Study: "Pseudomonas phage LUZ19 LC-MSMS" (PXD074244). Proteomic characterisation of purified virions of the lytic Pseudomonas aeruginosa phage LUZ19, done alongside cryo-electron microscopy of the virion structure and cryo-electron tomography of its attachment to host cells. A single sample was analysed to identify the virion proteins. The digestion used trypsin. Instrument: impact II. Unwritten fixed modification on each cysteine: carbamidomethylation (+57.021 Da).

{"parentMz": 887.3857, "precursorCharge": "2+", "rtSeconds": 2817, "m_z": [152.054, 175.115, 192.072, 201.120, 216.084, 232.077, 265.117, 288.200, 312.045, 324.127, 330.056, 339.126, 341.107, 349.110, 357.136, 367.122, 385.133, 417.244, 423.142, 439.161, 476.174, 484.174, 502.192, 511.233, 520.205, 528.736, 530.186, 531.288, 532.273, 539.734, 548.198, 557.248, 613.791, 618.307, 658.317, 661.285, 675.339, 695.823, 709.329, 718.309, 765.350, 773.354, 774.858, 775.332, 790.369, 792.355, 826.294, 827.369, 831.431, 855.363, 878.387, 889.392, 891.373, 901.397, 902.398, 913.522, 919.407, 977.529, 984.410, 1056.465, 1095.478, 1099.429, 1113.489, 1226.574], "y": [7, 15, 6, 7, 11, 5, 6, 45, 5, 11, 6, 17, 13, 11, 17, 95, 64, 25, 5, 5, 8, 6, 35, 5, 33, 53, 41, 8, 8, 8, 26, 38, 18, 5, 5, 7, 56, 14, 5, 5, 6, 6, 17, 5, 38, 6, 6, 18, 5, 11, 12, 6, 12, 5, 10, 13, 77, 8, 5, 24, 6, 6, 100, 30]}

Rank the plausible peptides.
1. [Gln->pyro-Glu]-QDGTYLGHEDGSNEIR (confidence 0.99)

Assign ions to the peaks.
* 265.117 = int(TY)
* 288.200 = y2
* 324.127 = int(GHE)
* 367.122 = b4-H2O
* 385.133 = b4
* 417.244 = y3
* 520.205 = a5
* 528.736 = y9(2+)
* 530.186 = b5-H2O
* 531.288 = y4
* 548.198 = b5
* 557.248 = y10(2+)
* 613.791 = y11(2+)
* 658.317 = y6-NH3
* 661.285 = b6
* 675.339 = y6
* 718.309 = b7
* 765.350 = y14-H2O(2+)
* 790.369 = y7
* 827.369 = a8
* 855.363 = b8
* 878.387 = p-H2O(2+)
* 901.397 = y8-H2O
* 919.407 = y8
* 984.410 = b9
* 1056.465 = y9
* 1095.478 = y10-H2O
* 1099.429 = b10
* 1113.489 = y10
* 1226.574 = y11

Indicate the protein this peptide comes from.
Tail fibre protein (gp41, A9J7D2), residues 59 to 74.

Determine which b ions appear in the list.
b4, b5, b6, b7, b8, b9 and b10.